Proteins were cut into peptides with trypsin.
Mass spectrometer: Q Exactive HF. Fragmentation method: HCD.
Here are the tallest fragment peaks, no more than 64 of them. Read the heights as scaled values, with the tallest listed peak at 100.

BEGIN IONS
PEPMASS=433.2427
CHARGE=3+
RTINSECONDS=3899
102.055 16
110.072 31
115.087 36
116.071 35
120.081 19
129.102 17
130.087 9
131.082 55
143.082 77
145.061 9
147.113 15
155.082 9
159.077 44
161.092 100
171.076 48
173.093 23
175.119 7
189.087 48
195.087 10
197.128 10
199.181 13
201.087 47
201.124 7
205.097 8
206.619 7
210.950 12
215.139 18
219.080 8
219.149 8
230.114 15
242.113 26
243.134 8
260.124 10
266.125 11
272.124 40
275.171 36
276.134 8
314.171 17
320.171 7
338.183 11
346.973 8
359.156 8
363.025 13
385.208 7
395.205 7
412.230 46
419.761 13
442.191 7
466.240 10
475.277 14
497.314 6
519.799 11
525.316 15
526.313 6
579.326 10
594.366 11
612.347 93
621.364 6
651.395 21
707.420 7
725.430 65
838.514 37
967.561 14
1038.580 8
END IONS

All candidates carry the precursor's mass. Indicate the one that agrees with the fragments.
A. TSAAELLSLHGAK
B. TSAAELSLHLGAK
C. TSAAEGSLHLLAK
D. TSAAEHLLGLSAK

A
Counting the matched b and y ions gives 13 for A, 11 for B, 8 for C and 8 for D.

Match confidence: very high, 99%
Marked peaks: 102.055 (E immonium), 110.072 (H immonium), 115.087 (internal AA-CO), 129.102 (y1-H2O), 130.087 (y1-NH3), 131.082 (internal SA-CO), 143.082 (internal AA), 147.113 (y1), 159.077 (internal SA), 161.092 (a2), 171.076 (b2-H2O), 173.093 (internal AE-CO), 189.087 (b2), 195.087 (internal HG), 201.087 (internal AE), 201.124 (y2-NH3), 206.619 (y4(2+)), 215.139 (internal EL-CO), 230.114 (internal SAA), 242.113 (b3-H2O), 243.134 (internal EL), 260.124 (b3), 266.125 (internal HGA), 272.124 (internal AAE), 275.171 (y3), 314.171 (internal AEL), 320.171 (internal SLH-H2O), 338.183 (internal SLH), 359.156 (internal SAAE), 385.208 (internal AAEL), 395.205 (y4-NH3), 412.230 (y4), 419.761 (y8(2+)), 442.191 (b5-H2O), 475.277 (y9-H2O(2+)), 519.799 (y10(2+)), 525.316 (y5), 612.347 (y6), 707.420 (y7-H2O), 725.430 (y7), 838.514 (y8), 967.561 (y9)